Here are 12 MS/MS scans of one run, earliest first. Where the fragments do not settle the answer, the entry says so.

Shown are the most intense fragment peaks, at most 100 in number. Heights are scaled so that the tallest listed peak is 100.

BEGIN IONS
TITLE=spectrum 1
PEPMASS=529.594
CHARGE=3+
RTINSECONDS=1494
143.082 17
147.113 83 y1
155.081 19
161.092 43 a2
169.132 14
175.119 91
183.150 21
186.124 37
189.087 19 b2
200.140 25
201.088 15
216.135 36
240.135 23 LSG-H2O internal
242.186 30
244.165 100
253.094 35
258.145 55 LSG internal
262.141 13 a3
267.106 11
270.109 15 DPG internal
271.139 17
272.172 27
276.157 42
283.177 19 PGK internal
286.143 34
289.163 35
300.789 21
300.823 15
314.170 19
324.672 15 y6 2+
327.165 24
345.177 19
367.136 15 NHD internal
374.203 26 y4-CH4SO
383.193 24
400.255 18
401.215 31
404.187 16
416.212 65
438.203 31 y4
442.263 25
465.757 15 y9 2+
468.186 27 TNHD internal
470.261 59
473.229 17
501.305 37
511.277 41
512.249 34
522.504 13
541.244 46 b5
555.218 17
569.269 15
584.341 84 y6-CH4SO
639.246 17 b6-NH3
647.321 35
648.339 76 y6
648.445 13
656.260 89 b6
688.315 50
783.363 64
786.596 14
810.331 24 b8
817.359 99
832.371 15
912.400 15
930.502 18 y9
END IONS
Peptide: TSTNHDPGKPLSGM(+15.99)K selected as M+1
Estimated probability: 98%
Modifications: oxidation on M14
Monoisotopic mass: 1584.7566 Da
Matched intensity: 35%
Taxon: Rattus norvegicus
Order not fixed by the main ion series: T1-S2, T3-H5, P7-G8, P10-L11, S12-M14

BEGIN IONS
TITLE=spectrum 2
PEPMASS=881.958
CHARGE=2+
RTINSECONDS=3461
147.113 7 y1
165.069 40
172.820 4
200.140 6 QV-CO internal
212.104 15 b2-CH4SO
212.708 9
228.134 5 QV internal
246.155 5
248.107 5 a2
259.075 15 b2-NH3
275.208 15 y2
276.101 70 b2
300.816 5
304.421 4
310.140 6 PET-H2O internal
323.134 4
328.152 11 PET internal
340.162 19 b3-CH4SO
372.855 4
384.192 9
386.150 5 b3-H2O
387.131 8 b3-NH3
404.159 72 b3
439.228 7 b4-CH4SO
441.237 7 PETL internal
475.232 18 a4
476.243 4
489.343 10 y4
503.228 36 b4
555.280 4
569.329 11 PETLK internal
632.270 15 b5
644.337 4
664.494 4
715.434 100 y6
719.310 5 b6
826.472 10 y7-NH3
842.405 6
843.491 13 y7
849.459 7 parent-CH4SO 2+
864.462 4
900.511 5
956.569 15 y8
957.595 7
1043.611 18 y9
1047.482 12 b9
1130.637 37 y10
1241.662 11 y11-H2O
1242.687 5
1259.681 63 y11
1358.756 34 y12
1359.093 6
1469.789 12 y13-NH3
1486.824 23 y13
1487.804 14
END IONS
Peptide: M(+15.99)QQVESSLQPETLKK selected as M+1
Estimated probability: 99%
Modifications: oxidation on M1
Monoisotopic mass: 1760.8979 Da
Matched intensity: 83%
Order not fixed by the main ion series: M1-Q2, P10-E11, T12-L13

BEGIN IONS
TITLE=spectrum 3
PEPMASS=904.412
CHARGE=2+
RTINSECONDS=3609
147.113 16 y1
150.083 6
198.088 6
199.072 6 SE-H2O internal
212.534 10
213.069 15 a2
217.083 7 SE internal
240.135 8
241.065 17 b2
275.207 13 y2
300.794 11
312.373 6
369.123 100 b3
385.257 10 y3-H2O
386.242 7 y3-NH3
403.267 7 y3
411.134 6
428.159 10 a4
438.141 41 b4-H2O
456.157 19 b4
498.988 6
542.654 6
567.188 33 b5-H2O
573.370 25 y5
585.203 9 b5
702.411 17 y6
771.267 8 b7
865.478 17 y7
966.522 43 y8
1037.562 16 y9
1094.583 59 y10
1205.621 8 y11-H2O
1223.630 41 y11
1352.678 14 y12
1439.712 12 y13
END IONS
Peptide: C(+39.99)PQSEEGATYEGIQKK
Estimated probability: 75%
Close rivals: another sequence or form (confidence 25%)

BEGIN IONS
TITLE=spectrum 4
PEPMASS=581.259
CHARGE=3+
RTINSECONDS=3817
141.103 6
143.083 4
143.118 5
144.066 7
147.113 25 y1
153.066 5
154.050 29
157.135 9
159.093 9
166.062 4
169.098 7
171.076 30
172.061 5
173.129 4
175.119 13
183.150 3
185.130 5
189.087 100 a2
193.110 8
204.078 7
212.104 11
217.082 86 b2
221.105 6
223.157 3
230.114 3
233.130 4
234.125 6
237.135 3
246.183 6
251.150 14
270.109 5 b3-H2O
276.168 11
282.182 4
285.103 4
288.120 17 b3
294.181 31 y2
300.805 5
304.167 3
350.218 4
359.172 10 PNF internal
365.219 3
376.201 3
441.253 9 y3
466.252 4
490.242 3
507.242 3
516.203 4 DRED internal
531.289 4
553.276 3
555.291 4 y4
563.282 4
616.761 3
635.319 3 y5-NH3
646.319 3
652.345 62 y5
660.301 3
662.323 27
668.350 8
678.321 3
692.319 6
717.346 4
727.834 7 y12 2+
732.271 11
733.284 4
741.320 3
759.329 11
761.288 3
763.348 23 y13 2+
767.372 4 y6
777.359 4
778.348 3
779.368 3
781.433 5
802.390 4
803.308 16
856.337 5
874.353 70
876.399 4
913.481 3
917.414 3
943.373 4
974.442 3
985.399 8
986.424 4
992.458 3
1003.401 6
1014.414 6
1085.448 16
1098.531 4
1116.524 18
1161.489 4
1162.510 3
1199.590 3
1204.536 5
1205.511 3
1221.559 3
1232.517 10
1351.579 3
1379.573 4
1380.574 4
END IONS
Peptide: SEAATDREDDPNFFK
Estimated probability: 99%
Modifications: none
Monoisotopic mass: 1740.7591 Da
Matched intensity: 40%
Taxon: Rattus norvegicus
Order not fixed by the main ion series: S1-E2, A4-D9

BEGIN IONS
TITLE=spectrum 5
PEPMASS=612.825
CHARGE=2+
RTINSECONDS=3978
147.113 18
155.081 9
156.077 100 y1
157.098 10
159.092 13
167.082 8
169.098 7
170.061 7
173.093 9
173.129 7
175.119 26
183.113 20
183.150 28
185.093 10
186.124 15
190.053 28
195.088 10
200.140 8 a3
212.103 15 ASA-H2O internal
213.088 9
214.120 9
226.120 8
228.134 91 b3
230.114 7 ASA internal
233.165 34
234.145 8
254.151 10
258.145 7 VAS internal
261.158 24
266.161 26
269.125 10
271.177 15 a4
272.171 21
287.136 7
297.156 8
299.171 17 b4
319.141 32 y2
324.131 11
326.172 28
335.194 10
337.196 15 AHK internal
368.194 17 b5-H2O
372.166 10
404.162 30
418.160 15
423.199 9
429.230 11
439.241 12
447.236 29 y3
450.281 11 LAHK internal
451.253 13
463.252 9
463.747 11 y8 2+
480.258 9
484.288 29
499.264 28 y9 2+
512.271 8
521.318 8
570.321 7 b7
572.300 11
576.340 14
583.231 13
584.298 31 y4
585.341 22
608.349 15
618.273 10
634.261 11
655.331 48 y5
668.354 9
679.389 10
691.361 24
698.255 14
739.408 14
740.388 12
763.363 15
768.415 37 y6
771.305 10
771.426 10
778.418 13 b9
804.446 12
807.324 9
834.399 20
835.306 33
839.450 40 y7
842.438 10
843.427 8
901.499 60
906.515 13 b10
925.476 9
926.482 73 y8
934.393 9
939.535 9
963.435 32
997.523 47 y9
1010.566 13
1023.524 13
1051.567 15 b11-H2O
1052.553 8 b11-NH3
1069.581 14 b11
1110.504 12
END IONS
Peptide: AGVASALAHKYH
Estimated probability: 99%
Modifications: none
Monoisotopic mass: 1223.6411 Da
Matched intensity: 41%
Order not fixed by the main ion series: A1-V3

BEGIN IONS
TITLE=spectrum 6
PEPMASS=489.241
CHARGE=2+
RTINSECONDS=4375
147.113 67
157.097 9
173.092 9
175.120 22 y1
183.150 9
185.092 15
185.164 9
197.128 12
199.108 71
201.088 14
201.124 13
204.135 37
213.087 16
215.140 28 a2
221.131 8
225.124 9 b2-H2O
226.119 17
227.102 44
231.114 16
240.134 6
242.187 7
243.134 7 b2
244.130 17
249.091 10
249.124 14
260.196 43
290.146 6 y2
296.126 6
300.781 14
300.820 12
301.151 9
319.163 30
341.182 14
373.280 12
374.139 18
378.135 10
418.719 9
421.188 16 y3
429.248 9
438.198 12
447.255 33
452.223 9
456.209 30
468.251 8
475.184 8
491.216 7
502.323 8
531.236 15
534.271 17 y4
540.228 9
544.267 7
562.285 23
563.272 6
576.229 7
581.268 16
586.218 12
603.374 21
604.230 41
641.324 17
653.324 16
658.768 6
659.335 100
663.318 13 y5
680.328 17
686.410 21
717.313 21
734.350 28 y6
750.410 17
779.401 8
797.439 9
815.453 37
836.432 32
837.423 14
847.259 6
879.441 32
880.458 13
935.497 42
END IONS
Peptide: ELAELMDR selected as M+1
Estimated probability: 90%
Modifications: none
Monoisotopic mass: 975.4695 Da
Matched intensity: 10%
Order not fixed by the main ion series: E1-L2

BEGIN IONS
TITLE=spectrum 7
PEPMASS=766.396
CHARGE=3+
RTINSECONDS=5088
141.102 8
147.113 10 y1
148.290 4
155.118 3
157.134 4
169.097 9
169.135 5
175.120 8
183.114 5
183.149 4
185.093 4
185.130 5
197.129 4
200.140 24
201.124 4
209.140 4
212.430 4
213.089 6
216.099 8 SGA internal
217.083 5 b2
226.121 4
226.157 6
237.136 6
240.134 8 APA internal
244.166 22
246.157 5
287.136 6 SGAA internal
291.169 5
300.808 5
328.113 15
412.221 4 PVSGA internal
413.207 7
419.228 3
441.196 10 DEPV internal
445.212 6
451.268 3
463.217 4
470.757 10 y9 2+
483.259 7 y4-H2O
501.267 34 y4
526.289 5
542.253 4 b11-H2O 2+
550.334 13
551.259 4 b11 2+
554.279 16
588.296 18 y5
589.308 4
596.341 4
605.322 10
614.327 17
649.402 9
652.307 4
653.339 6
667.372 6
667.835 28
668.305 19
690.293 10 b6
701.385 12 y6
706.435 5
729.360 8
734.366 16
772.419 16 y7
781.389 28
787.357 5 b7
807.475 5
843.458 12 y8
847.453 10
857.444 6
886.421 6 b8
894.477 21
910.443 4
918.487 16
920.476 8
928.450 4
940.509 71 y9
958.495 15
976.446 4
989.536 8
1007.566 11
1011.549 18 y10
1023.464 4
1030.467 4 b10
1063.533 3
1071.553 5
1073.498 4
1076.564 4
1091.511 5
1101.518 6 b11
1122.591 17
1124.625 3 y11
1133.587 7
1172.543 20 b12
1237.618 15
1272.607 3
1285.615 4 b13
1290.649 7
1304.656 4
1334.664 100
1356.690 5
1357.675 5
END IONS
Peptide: TDKTDEPVSGAAIAPAALSPQEK selected as M+1
Estimated probability: 99%
Modifications: none
Monoisotopic mass: 2295.1594 Da
Matched intensity: 31%
Taxon: Rattus norvegicus
Order not fixed by the main ion series: T1-D2, K3-E6, S9-G10, P20-E22

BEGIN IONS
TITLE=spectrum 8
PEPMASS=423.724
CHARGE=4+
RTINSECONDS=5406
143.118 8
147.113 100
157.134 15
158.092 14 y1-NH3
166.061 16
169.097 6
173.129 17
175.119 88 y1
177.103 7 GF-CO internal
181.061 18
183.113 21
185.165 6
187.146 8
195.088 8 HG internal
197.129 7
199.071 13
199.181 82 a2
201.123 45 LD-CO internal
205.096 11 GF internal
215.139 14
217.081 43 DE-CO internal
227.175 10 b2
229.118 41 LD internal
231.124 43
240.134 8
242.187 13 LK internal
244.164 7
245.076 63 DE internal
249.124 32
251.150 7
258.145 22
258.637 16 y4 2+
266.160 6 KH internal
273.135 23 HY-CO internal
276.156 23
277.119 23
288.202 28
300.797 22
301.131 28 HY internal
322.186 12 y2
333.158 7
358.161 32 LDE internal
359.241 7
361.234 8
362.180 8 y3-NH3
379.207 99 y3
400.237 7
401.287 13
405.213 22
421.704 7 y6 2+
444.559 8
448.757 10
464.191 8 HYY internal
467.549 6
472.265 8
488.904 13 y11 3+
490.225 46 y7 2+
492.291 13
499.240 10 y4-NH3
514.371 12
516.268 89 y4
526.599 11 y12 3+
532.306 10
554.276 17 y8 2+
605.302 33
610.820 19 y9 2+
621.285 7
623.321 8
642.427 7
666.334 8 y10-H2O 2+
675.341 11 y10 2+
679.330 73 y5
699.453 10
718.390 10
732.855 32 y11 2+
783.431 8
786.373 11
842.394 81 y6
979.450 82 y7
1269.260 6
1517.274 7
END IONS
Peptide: ILDELKHYYHGFR selected as M+1
Estimated probability: 99%
Modifications: none
Monoisotopic mass: 1689.8627 Da
Matched intensity: 62%
Taxon: Rattus norvegicus
Order not fixed by the main ion series: none

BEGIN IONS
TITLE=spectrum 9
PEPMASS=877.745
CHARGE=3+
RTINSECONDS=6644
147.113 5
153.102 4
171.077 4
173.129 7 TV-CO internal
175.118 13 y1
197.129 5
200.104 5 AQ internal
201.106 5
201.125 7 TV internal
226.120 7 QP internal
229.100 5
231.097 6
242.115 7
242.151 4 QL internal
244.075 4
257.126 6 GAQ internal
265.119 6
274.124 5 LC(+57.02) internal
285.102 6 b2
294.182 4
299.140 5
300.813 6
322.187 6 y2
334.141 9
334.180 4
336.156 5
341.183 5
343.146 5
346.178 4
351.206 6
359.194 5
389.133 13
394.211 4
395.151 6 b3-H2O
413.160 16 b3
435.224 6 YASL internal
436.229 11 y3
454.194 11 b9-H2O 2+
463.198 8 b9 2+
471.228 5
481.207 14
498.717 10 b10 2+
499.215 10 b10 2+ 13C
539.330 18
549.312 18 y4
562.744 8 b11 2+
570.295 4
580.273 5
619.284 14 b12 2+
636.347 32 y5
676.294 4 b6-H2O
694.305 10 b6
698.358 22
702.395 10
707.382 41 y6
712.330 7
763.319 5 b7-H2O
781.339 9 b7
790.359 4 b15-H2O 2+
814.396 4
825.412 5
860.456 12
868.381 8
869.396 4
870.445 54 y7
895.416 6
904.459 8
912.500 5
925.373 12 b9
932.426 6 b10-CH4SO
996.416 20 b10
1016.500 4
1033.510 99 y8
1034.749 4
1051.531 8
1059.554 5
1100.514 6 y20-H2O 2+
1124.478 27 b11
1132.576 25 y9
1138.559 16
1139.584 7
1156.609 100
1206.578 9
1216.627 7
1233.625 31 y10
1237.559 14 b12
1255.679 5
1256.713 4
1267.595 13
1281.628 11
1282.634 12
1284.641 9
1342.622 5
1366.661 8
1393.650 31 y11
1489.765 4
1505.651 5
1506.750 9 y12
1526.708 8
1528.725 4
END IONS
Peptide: HM(+15.99)QPPSSSGAQLC(+57.02)TVYYASLNFR selected as M+1
Estimated probability: 95%
Modifications: oxidation on M2 and carbamidomethylation on C13
Monoisotopic mass: 2629.2053 Da
Matched intensity: 55%
Taxon: Rattus norvegicus
Order not fixed by the main ion series: H1-M2, P4-S6, S8-G9

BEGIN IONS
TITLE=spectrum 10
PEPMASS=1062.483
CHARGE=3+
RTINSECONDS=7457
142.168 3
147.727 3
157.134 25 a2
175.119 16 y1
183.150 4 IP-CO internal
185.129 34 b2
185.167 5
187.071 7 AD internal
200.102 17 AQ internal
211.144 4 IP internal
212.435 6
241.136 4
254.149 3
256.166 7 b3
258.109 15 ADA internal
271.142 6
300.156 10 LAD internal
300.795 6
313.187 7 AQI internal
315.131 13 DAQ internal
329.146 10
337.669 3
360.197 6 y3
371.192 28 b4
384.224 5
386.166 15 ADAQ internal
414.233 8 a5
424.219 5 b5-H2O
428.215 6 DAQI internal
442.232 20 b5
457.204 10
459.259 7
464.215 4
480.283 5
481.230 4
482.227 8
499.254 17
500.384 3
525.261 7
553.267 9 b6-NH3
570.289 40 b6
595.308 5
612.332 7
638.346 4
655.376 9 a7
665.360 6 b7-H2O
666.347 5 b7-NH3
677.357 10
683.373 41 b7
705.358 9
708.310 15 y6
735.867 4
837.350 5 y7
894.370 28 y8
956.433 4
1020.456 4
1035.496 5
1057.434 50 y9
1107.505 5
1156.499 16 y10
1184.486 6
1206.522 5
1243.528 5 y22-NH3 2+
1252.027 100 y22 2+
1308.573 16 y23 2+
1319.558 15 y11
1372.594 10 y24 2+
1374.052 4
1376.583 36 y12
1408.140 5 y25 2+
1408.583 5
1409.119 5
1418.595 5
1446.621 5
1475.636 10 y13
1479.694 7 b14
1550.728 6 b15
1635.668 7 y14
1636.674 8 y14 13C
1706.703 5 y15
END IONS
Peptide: ALADAQIPYSAVEQAC(+57.02)VGYVYGESTC(+57.02)GQR + a sodium ion in place of a proton (+21.982 Da) (site open)
Estimated probability: 90%
Taxon: Rattus norvegicus

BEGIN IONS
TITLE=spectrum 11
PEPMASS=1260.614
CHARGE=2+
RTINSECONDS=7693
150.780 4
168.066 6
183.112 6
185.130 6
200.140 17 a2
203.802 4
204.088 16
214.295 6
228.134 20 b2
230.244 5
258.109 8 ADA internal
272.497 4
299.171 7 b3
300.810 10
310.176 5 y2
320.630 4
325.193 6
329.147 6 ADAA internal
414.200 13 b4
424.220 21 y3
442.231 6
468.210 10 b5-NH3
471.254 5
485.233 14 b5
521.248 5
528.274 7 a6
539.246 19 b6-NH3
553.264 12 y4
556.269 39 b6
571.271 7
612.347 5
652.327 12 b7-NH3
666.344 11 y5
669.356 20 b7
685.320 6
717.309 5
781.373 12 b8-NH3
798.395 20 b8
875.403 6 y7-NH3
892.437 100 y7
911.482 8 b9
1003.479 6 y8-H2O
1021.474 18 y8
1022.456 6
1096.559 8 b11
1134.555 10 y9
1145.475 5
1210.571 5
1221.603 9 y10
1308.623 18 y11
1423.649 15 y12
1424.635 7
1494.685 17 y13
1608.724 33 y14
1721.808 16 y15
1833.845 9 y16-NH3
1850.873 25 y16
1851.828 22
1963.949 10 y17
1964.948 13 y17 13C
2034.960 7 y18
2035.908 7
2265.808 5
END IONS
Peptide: NLADAAIEINADSSLEPELENYK selected as M+1
Estimated probability: 99%
Modifications: none
Monoisotopic mass: 2518.2075 Da
Matched intensity: 78%
Order not fixed by the main ion series: N1-L2, P17-E18, Y22-K23

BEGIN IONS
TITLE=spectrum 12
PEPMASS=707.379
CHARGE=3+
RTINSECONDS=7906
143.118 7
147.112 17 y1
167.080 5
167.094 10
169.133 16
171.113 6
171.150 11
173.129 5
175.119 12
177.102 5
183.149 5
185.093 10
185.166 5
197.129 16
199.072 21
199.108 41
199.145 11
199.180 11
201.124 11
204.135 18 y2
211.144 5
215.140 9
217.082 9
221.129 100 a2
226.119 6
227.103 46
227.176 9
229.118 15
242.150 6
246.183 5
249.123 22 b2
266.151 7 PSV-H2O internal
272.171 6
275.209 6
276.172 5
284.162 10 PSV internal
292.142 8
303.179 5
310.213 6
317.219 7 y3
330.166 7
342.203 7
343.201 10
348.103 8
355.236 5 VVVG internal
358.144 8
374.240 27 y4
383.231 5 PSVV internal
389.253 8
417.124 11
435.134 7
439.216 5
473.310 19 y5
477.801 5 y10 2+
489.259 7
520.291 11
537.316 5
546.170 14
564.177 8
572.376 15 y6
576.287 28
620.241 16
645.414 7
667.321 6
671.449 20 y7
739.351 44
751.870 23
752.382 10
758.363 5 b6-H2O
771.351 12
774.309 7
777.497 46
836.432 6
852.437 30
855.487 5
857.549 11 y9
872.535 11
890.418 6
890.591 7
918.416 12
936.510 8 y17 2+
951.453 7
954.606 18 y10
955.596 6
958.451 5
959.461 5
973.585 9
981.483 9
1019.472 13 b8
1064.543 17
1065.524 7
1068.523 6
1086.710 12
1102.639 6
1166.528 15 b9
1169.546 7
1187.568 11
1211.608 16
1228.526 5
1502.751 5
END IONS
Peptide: TFYGLH(+57.02)QDFPSVVVVGLGK
Estimated probability: 70%
Close rivals: another sequence or form (confidence 30%)

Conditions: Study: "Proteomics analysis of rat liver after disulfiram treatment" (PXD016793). The origin of the sample is Rattus norvegicus. Sample details: strain: Sprague-Dawley; material: liver; treatment: disulfiram; dose: 100 mg/kg body weight; medium: standard diet; time: 12 weeks. Digestion: trypsin. Data were collected with HCD fragmentation on Q Exactive.